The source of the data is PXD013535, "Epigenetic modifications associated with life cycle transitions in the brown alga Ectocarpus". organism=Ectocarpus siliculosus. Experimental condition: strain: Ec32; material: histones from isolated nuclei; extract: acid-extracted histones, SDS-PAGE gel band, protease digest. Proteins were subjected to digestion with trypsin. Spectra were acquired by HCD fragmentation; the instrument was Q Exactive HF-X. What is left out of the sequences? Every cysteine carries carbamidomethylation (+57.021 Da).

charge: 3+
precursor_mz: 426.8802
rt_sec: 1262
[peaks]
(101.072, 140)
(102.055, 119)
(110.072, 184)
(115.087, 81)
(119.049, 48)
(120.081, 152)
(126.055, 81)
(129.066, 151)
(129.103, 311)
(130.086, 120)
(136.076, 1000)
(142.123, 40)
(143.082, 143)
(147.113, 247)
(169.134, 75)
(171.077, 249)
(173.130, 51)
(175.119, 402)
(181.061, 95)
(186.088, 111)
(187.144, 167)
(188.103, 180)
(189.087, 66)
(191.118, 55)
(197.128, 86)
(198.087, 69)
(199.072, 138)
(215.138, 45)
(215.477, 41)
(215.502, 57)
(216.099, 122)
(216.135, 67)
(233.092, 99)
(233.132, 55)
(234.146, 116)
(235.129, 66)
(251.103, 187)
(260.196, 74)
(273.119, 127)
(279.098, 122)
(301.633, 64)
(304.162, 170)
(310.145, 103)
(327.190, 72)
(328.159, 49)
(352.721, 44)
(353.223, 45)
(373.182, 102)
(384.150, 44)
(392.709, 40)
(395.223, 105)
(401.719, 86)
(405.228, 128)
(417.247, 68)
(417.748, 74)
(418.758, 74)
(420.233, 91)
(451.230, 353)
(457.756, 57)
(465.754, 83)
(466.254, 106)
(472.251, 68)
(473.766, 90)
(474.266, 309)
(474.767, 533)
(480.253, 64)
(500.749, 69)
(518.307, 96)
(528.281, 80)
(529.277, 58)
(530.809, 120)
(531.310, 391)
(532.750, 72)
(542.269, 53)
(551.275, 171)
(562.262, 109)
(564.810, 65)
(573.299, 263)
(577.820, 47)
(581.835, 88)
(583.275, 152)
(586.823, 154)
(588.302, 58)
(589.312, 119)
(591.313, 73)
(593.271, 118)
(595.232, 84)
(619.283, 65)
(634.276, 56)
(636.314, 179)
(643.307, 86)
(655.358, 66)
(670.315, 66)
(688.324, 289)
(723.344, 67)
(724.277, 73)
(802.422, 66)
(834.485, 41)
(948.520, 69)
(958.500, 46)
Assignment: LTM[+15.9949]DFHTNKR
ID confidence: 0.90
Modifications: oxidation on M3
Calculated mass: 1277.6187 Da
Mass error: +0.1 ppm
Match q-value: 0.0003
Taxon: Ectocarpus siliculosus
Observed mass: 1277.619 Da
Residues the ladder does not order: M3-D4, T7-K9
Marked peaks: 110.072: imm. H, 120.081: imm. F, 175.119: y1, 187.144: a2, 197.128: b2-H2O, 215.138: b2, 392.709: y6-H2O^2, 401.719: y6^2, 500.749: y8-CH4SO^2, 518.307: y4, 532.750: y8^2, 551.275: y9-CH4SO^2, 583.275: y9^2, 655.358: y5, 802.422: y6